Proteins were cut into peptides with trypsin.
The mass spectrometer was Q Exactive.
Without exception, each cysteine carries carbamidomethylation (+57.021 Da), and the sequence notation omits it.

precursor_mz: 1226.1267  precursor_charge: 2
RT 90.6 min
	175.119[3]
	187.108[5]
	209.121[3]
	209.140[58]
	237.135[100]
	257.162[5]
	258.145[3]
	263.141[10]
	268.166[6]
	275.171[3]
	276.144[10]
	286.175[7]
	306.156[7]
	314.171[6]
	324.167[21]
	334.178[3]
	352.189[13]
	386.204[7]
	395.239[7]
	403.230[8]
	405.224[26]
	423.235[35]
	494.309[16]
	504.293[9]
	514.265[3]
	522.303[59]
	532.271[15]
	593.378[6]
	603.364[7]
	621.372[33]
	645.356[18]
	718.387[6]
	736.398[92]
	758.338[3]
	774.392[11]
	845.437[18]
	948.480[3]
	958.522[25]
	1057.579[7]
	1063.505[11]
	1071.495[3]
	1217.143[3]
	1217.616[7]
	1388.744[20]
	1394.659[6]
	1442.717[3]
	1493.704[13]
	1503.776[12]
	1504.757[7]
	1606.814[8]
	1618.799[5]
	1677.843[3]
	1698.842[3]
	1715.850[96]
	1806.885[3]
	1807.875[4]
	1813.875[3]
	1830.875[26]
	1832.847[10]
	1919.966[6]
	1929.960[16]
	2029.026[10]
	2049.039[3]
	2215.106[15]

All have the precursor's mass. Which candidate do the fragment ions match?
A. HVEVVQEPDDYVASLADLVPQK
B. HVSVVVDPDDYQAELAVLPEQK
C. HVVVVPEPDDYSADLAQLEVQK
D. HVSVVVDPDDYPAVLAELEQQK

Candidate D. Matching the b and y ions to the spectrum gives 3 for A, 17 for B, 3 for C and 29 for D.

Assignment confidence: 99%
Peak identities: internal VS (187.108); a2 (209.140); b2 (237.135); y2-H2O (257.162); y2-NH3 (258.145); internal PAV (268.166); y2 (275.171); internal VSV (286.175); b3-H2O (306.156); internal VVD (314.171); b3 (324.167); y3-NH3 (386.204); a4 (395.239); y3 (403.230); b4-H2O (405.224); b4 (423.235); a5 (494.309); b5-H2O (504.293); y4-H2O (514.265); b5 (522.303); y4 (532.271); a6 (593.378); b6-H2O (603.364); b6 (621.372); y5 (645.356); b7-H2O (718.387); b7 (736.398); y6 (774.392); y7 (845.437); b9 (948.480); y8 (958.522); y9 (1057.579); b10 (1063.505); prec-NH3 2+ (1217.616); y12 (1388.744); b13 (1394.659); y13 (1503.776); b15 (1606.814); y14 (1618.799); b16 (1677.843); y15 (1715.850); b17 (1806.885); b17 isotope (1807.875); y16 (1830.875); b18 (1919.966); y17 (1929.960); y18 (2029.026); y20 (2215.106)